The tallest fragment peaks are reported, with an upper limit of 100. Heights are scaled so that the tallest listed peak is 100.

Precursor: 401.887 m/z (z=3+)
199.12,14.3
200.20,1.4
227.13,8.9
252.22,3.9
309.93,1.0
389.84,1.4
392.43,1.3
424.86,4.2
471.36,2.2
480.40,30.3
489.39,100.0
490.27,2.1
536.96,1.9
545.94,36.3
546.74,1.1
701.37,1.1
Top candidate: IIETEDDKKL, high
Molecular formula: C52H90N12O20
Explained intensity: 94%
Measured neutral mass: 1202.639 Da
Residues whose order the peaks leave open: T4-D6, D7-L10
Identified fragments: 199.12 = a2, 227.13 = b2, 252.22 = y4 2+, 424.86 = y7 2+, 480.40 = y8-H2O 2+, 489.39 = y8 2+, 545.94 = y9 2+, 701.37 = b6

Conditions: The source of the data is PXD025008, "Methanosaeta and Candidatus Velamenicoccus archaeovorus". Recorded for this sample: run type: fraction series; organism: Methanosaeta and Candidatus Velamenicoccus archaeovorus (enrichment culture); material: cells; medium: methanogenic medium with limonene as carbon source; fraction: gel slice 10. The sample was digested using trypsin. The mass spectrometer used was LTQ Orbitrap Velos, with CID as the fragmentation method. Low-resolution MS/MS; allow 0.5 m/z on fragment masses.